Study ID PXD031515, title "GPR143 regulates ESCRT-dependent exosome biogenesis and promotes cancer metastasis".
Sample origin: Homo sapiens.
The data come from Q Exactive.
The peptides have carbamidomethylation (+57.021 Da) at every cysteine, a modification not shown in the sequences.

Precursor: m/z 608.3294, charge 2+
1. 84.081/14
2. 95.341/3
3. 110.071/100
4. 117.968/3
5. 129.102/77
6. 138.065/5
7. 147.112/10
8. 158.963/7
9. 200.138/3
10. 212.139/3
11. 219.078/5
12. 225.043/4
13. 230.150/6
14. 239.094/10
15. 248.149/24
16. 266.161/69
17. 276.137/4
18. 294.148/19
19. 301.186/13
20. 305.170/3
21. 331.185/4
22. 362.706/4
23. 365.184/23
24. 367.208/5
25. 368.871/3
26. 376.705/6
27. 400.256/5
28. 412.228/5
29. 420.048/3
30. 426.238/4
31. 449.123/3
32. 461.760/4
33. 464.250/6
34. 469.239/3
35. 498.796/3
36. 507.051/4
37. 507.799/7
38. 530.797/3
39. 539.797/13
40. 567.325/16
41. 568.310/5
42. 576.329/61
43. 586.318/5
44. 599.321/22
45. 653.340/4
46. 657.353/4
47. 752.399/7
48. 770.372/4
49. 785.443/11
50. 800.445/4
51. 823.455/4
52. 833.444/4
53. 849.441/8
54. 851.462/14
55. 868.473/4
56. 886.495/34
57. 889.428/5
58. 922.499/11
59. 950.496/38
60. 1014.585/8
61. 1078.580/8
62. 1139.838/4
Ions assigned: 84.081 [imm. K-NH3]; 110.071 [imm. H]; 129.102 [y1-H2O]; 147.112 [y1]; 219.078 [int AM[+15.9949]]; 230.150 [y2-CH4SO]; 248.149 [b2-H2O]; 266.161 [b2]; 276.137 [y2-H2O]; 294.148 [y2]; 301.186 [y3-CH4SO]; 365.184 [y3]; 367.208 [b3]; 376.705 [b7^2+]; 400.256 [y4-CH4SO]; 426.238 [b8^2+]; 461.760 [b9^2+]; 464.250 [y4]; 507.799 [y10-CH4SO^2+]; 530.797 [y10-H2O^2+]; 539.797 [y10^2+]; 576.329 [precursor-CH4SO^2+]; 599.321 [precursor-H2O^2+]; 653.340 [b6]; 752.399 [b7]; 785.443 [y8-CH4SO]; 833.444 [b8-H2O]; 849.441 [y8]; 851.462 [b8]; 886.495 [y9-CH4SO]; 922.499 [b9]; 950.496 [y9]; 1014.585 [y10-CH4SO]; 1078.580 [y10]
Matches:
#1 HKTTGQVVAM[+15.9949]K (confidence 99%)
PTMs: oxidation on M10
Monoisotopic mass: 1214.6441 Da
Share of listed intensity explained: 83%
Bond coverage: 8 of 10
Organism: Homo sapiens
Precursor neutral mass: 1214.644 Da